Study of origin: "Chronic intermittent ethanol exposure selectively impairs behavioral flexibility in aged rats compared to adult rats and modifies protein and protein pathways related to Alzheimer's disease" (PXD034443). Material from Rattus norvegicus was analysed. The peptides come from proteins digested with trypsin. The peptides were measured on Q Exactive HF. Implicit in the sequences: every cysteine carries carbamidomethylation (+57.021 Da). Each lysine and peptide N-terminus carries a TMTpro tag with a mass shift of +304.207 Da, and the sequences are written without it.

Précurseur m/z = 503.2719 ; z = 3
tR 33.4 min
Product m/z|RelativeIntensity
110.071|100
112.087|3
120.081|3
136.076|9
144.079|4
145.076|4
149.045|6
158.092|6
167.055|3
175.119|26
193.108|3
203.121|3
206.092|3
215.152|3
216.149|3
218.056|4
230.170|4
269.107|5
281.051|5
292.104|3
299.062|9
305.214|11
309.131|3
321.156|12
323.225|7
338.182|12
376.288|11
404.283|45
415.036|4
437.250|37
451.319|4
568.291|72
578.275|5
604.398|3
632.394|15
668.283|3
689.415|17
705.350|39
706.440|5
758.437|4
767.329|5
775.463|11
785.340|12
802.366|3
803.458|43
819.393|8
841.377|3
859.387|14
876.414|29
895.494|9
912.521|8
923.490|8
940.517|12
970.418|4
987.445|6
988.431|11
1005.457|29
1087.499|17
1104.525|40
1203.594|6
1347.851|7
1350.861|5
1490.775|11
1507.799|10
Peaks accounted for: 175.119 [y1]; 338.182 [y2]; 437.250 [y3]; 568.291 [y4]; 705.350 [y5]; 819.393 [y6]; 876.414 [y7]; 1005.457 [y8]; 1104.525 [y9]; 404.283 [b1]; 632.394 [b3]; 689.415 [b4]; 803.458 [b5]; 940.517 [b6]; 158.092 [y1-NH3]; 321.156 [y2-NH3]; 802.366 [y6-NH3]; 859.387 [y7-NH3]; 987.445 [y8-H2O]; 988.431 [y8-NH3]; 1087.499 [y9-NH3]; 923.490 [b6-NH3]; 376.288 [a1]; 604.398 [a3]; 775.463 [a5]; 912.521 [a6]; 1507.799 [p]; 269.107 [HM internal]; 309.131 [GNH internal]; 110.071 [immonium H]; 112.087 [immonium R-NH3]; 136.076 [immonium Y]; 305.214 [cleaved tag]
Peptide call: VVEGNHMVYR (99%)
Calculated mass: 1506.7938 Da
Share of listed intensity explained: 81%
Cleavages seen: 9 of 9
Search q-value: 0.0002
Organism: Rattus norvegicus
Precursor neutral mass: 1506.794 Da
Stretches of unproven order: none